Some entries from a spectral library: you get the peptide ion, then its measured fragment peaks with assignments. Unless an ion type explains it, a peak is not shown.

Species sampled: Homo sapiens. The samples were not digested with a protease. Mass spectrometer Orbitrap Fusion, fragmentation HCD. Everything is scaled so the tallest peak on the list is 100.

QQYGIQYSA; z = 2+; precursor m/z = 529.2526
84.045 31 immonium Q-NH3
86.097 64 immonium L/I
90.055 9 y1
101.071 30 a1
136.076 100 immonium Y
159.078 6 y2-H2O
177.088 50 y2
223.109 10 internal YS-CO
239.115 8 b2-H2O
240.099 12 b2-NH3
242.152 8 internal IQ
251.105 13 internal YS
257.126 7 b2
340.153 19 y3
403.164 15 b3-NH3
420.192 6 b3
459.202 11 b4-H2O
460.187 17 b4-NH3
468.212 9 y4
477.213 8 b4
520.249 7 parent-H2O 2+
572.288 8 b5-H2O
573.272 12 b5-NH3
590.297 22 b5
700.346 15 b6-H2O
701.335 8 b6-NH3
718.358 45 b6
863.411 7 b7-H2O
864.400 11 b7-NH3
881.422 31 b7
Confidence: almost certain